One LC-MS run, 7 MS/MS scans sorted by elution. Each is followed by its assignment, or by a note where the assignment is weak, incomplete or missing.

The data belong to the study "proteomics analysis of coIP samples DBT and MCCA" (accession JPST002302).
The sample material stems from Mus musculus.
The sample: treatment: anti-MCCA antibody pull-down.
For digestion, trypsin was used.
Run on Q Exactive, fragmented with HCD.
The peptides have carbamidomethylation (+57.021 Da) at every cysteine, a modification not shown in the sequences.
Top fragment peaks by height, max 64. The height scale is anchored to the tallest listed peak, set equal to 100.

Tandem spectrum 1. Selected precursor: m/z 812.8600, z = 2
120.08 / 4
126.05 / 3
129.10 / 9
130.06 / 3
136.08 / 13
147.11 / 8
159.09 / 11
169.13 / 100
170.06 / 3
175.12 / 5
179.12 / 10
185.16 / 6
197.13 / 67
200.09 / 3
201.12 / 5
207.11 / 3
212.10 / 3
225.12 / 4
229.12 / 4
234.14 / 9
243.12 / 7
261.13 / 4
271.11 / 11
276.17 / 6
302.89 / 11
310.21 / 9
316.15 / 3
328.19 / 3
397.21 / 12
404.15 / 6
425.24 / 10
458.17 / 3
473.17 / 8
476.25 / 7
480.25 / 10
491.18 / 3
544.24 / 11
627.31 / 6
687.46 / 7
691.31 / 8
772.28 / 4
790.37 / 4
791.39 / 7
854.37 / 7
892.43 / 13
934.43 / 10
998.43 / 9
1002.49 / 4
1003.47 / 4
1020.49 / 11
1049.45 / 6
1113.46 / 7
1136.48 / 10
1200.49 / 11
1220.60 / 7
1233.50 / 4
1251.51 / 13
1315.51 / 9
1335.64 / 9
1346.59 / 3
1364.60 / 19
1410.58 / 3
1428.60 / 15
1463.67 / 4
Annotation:
| m/z | ion |
|---|---|
| 147.11 | y1 |
| 234.14 | y2 |
| 397.21 | y3 |
| 544.24 | y4 |
| 691.31 | y5 |
| 854.37 | y6 |
| 998.43 | y8 |
| 1113.46 | y9 |
| 1200.49 | y10 |
| 1315.51 | y11 |
| 1428.60 | y12 |
| 197.13 | b2 |
| 310.21 | b3 |
| 425.24 | b4 |
| 129.10 | y1-H2O |
| 480.25 | y4-CH4SO |
| 790.37 | y6-CH4SO |
| 934.43 | y8-CH4SO |
| 1049.45 | y9-CH4SO |
| 1136.48 | y10-CH4SO |
| 1251.51 | y11-CH4SO |
| 1364.60 | y12-CH4SO |
| 1410.58 | y12-H2O |
| 1463.67 | y13-CH4SO |
| 179.12 | b2-H2O |
| 169.13 | a2 |
| 201.12 | internal LD-CO |
| 229.12 | internal LD |
| 316.15 | internal LDS |
| 328.19 | internal VLD |
| 458.17 | internal YFM[+15.9949] |
| 120.08 | imm. F |
| 136.08 | imm. Y |
ID: PVLDSDGSYFM[+15.9949]YSK, 0.99

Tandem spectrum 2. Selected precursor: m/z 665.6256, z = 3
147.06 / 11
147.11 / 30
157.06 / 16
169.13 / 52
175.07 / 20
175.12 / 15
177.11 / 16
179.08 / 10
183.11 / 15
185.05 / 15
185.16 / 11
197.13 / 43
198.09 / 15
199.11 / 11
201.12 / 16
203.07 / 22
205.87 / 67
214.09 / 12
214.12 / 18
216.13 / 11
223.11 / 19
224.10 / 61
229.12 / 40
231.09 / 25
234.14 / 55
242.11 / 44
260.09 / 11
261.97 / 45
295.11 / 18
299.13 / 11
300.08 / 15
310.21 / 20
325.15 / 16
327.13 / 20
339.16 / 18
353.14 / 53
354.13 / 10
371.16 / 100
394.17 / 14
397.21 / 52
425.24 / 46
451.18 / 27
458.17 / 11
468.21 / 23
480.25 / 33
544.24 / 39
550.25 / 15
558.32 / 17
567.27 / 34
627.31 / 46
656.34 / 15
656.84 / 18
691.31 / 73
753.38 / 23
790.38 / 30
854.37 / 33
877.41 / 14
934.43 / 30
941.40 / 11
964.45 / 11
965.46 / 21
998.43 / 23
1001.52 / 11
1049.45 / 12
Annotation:
| m/z | ion |
|---|---|
| 147.11 | y1 |
| 234.14 | y2 |
| 397.21 | y3 |
| 199.11 | y3(2+) |
| 544.24 | y4 |
| 691.31 | y5 |
| 854.37 | y6 |
| 941.40 | y7 |
| 998.43 | y8 |
| 242.11 | b2 |
| 371.16 | b3 |
| 468.21 | b4 |
| 567.27 | b5 |
| 216.13 | y2-H2O |
| 480.25 | y4-CH4SO |
| 627.31 | y5-CH4SO |
| 790.38 | y6-CH4SO |
| 877.41 | y7-CH4SO |
| 934.43 | y8-CH4SO |
| 1049.45 | y9-CH4SO |
| 224.10 | b2-H2O |
| 353.14 | b3-H2O |
| 354.13 | b3-NH3 |
| 451.18 | b4-NH3 |
| 550.25 | b5-NH3 |
| 214.12 | a2 |
| 169.13 | internal PV-CO |
| 175.07 | internal DS-CO |
| 185.05 | internal DS-H2O |
| 197.13 | internal PV |
| 201.12 | internal LD-CO |
| 203.07 | internal DS |
| 229.12 | internal LD |
| 260.09 | internal SDG |
| 295.11 | internal FM[+15.9949] |
| 310.21 | internal PVL |
| 425.24 | internal PVLD |
| 458.17 | internal YFM[+15.9949] |
ID: [+26.0157]-NTEPVLDSDGSYFM[+15.9949]YSK, 0.85; else something unlisted, 0.15

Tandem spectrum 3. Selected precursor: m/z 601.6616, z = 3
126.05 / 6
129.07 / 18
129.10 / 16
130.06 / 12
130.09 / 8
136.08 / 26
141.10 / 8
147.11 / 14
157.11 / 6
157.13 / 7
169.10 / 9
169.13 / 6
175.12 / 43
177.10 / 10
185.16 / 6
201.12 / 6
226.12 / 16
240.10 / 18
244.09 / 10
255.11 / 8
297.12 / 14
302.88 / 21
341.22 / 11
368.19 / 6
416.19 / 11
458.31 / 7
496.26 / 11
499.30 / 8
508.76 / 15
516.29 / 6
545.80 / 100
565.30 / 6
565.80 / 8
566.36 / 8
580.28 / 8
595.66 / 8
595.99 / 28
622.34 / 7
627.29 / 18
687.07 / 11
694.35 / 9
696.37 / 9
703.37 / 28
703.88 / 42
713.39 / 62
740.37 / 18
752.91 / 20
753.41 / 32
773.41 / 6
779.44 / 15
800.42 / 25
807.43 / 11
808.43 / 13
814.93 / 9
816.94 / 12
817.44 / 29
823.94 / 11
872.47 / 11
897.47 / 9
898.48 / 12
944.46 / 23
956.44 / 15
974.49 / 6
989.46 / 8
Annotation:
| m/z | ion |
|---|---|
| 175.12 | y1 |
| 458.31 | y4 |
| 496.26 | y9(2+) |
| 545.80 | y10(2+) |
| 773.41 | y15(2+) |
| 823.94 | y16(2+) |
| 499.30 | b5 |
| 713.39 | b7 |
| 814.93 | b16(2+) |
| 157.11 | y1-H2O |
| 974.49 | y9-NH3 |
| 696.37 | b7-NH3 |
| 595.66 | parent-H2O(3+) |
| 595.99 | parent-NH3(3+) |
| 341.22 | internal GAIV |
ID: RTGAIVDVPVGEELLGR plus a sodium ion in place of a proton (+21.982 Da), site not determined, 0.40; else something unlisted, 0.60

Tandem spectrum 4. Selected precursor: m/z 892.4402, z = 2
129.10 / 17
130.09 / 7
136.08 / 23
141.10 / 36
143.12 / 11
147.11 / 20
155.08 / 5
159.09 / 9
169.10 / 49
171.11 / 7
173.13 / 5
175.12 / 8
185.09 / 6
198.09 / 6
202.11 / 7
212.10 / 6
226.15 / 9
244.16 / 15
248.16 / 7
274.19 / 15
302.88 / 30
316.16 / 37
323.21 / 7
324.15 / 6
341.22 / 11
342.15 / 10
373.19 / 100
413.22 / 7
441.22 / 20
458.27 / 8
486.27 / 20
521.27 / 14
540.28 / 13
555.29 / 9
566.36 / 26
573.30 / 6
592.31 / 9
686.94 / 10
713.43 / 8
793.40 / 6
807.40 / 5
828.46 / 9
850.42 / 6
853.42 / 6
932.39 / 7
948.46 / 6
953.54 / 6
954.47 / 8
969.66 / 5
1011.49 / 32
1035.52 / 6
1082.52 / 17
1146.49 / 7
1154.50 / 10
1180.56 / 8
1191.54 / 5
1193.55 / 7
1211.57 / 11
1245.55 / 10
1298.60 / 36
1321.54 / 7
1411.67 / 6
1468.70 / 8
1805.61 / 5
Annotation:
| m/z | ion |
|---|---|
| 147.11 | y1 |
| 248.16 | y2 |
| 521.27 | y4 |
| 592.31 | y5 |
| 807.40 | y7 |
| 954.47 | y8 |
| 1011.49 | y9 |
| 1082.52 | y10 |
| 1211.57 | y11 |
| 1298.60 | y12 |
| 1411.67 | y13 |
| 1468.70 | y14 |
| 169.10 | b2 |
| 316.16 | b3 |
| 373.19 | b4 |
| 486.27 | b5 |
| 573.30 | b6 |
| 129.10 | y1-H2O |
| 130.09 | y1-NH3 |
| 1193.55 | y11-H2O |
| 555.29 | b6-H2O |
| 141.10 | a2 |
| 458.27 | a5 |
| 143.12 | internal GL-CO |
| 171.11 | internal GL |
ID: [+26.0157]-AAFGLSEAGFNTACLTK, 0.90

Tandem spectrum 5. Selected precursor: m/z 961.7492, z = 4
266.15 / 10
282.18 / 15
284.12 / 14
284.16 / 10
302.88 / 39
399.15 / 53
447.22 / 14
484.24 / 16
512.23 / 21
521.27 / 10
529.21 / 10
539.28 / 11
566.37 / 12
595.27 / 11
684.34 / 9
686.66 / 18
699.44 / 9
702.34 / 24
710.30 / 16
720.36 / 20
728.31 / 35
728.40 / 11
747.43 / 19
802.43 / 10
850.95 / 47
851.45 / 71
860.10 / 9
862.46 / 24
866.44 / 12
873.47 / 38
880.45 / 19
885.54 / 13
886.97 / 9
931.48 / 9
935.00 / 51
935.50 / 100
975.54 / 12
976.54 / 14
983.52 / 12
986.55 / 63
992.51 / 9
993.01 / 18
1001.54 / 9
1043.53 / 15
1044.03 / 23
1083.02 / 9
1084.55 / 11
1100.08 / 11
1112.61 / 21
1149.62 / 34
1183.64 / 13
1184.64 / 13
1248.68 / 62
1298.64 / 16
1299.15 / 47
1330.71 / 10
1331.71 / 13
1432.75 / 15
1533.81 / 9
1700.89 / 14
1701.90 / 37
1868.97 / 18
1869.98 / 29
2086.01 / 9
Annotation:
| m/z | ion |
|---|---|
| 747.43 | y7 |
| 862.46 | y8 |
| 975.54 | y9 |
| 1112.61 | y10 |
| 1183.64 | y11 |
| 1330.71 | y12 |
| 1700.89 | y16 |
| 850.95 | y16(2+) |
| 1868.97 | y18 |
| 935.00 | y18(2+) |
| 992.51 | y19(2+) |
| 1298.64 | y25(2+) |
| 802.43 | b8 |
| 873.47 | b9 |
| 986.55 | b10 |
| 1149.62 | b11 |
| 1248.68 | b12 |
| 880.45 | b17(2+) |
| 983.52 | y19-H2O(2+) |
| 266.15 | internal PAP |
| 284.12 | internal PAD |
| 399.15 | internal PADD |
| 512.23 | internal PADDL |
| 539.28 | internal PAPATT |
| 851.45 | y16(2+)+i |
| 935.50 | y18(2+)+i |
| 976.54 | y9+i |
| 993.01 | y19(2+)+i |
| 1184.64 | y11+i |
| 1299.15 | y25(2+)+i |
| 1331.71 | y12+i |
| 1869.98 | y18+i |
ID: KGSITSVQ[+0.9840]AIYVPADDLTDPAPATTFAHLDATTVLSR, 0.80; else something unlisted, 0.20

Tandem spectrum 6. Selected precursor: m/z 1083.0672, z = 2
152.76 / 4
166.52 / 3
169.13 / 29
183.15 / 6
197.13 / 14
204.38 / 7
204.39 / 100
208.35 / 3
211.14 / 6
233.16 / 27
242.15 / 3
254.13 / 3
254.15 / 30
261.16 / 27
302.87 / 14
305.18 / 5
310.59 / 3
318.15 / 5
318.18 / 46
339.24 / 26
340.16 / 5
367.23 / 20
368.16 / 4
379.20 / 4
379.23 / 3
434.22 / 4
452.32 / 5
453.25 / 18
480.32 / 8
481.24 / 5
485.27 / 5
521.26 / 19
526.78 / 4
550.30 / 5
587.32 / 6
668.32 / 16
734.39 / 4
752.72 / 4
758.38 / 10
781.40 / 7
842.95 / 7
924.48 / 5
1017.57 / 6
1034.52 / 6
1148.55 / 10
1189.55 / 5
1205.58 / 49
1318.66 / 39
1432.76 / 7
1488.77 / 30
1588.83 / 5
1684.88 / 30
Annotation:
| m/z | ion |
|---|---|
| 305.18 | y3 |
| 434.22 | y4 |
| 521.26 | y5 |
| 668.32 | y6 |
| 781.40 | y7 |
| 1034.52 | y10 |
| 1148.55 | y11 |
| 1205.58 | y12 |
| 1318.66 | y13 |
| 1488.77 | y15 |
| 1684.88 | y17 |
| 842.95 | y17(2+) |
| 924.48 | y18(2+) |
| 261.16 | b2 |
| 318.18 | b3 |
| 481.24 | b4 |
| 734.39 | b7 |
| 1017.57 | b10 |
| 233.16 | a2 |
| 453.25 | a4 |
| 169.13 | internal PV-CO |
| 197.13 | internal PV |
| 254.15 | internal PVG |
| 318.15 | internal GYP |
| 367.23 | internal PVGI |
| 368.16 | internal FGY |
| 480.32 | internal PVGII |
ID: IFGYPVGIIGNN[-17.0265]GVLFSESAK, 0.60; else IFGYPVGIIGN[-17.0265]NGVLFSESAK, 0.15; else something unlisted, 0.25
The doubt is over which residue is modified.

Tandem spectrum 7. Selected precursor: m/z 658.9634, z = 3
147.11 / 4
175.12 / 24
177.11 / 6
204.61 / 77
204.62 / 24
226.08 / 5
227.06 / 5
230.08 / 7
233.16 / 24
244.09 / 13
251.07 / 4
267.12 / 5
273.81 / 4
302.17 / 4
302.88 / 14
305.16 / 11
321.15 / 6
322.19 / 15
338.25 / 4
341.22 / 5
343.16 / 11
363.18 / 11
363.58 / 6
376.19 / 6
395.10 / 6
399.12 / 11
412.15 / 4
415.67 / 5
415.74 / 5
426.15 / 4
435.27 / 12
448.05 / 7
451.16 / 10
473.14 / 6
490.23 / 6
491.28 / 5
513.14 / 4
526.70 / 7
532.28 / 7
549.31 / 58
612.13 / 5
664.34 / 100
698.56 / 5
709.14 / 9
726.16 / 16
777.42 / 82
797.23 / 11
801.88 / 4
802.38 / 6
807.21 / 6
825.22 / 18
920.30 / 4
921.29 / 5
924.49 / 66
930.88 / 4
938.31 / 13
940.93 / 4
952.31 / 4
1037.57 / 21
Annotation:
| m/z | ion |
|---|---|
| 175.12 | y1 |
| 322.19 | y2 |
| 435.27 | y3 |
| 549.31 | y4 |
| 664.34 | y5 |
| 777.42 | y6 |
| 924.49 | y7 |
| 1037.57 | y8 |
| 801.88 | y13(2+) |
| 244.09 | b2 |
| 726.16 | b6 |
| 825.22 | b7 |
| 938.31 | b8 |
| 305.16 | y2-NH3 |
| 532.28 | y4-NH3 |
| 226.08 | b2-H2O |
| 227.06 | b2-NH3 |
| 412.15 | b4-H2O |
| 807.21 | b7-H2O |
| 920.30 | b8-H2O |
| 797.23 | a7 |
| 230.08 | internal DN |
| 343.16 | internal IDN |
| 376.19 | internal FID |
| 490.23 | internal FIDN |
| 802.38 | y13(2+)+i |
ID: DQEGQDVLLFIDNIFR + an iron(III) ion in place of three protons (+52.911 Da) (site open), 0.90